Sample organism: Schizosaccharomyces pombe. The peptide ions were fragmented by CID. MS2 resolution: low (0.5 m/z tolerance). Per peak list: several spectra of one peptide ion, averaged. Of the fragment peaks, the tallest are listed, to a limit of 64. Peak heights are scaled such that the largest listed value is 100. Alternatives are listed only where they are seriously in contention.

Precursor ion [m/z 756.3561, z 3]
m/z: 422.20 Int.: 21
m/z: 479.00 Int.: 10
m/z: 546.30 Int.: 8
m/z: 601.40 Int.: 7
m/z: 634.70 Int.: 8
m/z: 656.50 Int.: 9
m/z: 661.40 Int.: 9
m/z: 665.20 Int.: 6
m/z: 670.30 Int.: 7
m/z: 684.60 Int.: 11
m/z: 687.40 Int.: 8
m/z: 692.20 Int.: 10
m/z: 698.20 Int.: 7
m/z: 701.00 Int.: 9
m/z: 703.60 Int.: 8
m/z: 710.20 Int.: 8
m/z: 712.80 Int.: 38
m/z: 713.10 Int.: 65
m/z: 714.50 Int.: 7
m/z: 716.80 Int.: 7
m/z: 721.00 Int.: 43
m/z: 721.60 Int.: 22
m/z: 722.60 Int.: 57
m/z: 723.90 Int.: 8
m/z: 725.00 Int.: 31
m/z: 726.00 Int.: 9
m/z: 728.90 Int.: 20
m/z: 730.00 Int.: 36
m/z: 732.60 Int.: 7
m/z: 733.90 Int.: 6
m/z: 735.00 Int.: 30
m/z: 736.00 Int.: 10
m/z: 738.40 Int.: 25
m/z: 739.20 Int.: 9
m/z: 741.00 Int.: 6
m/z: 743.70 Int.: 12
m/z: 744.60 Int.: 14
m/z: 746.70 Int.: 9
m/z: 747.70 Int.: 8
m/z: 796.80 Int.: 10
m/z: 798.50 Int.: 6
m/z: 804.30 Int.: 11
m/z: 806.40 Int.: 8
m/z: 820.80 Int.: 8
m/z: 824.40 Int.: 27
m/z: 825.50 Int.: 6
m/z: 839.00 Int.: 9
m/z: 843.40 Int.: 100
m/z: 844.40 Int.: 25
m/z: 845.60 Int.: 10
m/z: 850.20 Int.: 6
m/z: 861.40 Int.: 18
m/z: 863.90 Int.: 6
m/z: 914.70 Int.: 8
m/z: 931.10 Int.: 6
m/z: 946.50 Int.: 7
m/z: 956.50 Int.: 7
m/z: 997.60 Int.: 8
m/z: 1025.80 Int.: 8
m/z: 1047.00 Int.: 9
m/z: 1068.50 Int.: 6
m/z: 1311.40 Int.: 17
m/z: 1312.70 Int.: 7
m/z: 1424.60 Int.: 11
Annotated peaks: 843.40 y7 | 422.20 y7^2+ | 956.50 y8 +L | 479.00 y8^2+ | 722.60 y12^2+ | 804.30 y13^2+ +Y | 861.40 y14^2+ +D | 946.50 y16^2+ +GI | 546.30 b5 | 661.40 b6 +D | 824.40 b7 +Y | 1068.50 b9 +PF | 1311.40 b11 +DQ | 656.50 b11^2+ | 1424.60 b12 +L | 713.10 b12^2+ | 997.60 b17^2+ | 1047.00 b18^2+ +V | 806.40 b7-H2O | 825.50 b7 iso1 | 844.40 y7 iso1
Top hit: M(ox)DIGIDYPFDQLPDEDIVR (confidence 90%)
Calculated mass: 2266.0464 Da | Share of listed intensity explained: 45% | Backbone bonds with an ion: 9 of 18 | Protein's organism: Schizosaccharomyces pombe